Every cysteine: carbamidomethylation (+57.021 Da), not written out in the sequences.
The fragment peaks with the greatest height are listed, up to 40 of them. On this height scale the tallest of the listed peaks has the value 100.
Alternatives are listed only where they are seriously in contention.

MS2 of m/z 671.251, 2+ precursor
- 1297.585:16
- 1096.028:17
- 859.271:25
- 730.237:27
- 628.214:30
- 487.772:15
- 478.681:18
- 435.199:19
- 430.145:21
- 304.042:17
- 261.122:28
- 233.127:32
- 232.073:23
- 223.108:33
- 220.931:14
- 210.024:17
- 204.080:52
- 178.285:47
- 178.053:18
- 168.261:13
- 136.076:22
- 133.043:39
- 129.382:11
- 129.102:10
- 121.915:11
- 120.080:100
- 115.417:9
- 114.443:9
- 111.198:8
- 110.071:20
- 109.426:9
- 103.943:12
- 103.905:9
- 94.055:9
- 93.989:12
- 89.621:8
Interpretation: CACSNHEPYFG
Probability: 60%
Peak assignments: 110.071 is imm H; 120.080 is imm F; 133.043 is a(1); 136.076 is imm Y; 204.080 is a(2); 223.108 is y(2); 232.073 is b(2); 233.127 is int PY-CO; 261.122 is int PY; 430.145 is b(7)++; 730.237 is b(6); 859.271 is b(7)

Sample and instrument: The analysed material came from Homo sapiens. The sample: material: conditioned medium; strain: leader subpopulation. Protease: trypsin. Spectra were acquired by HCD fragmentation; the instrument was Thermo Orbitrap Fusion Lumos Tribrid.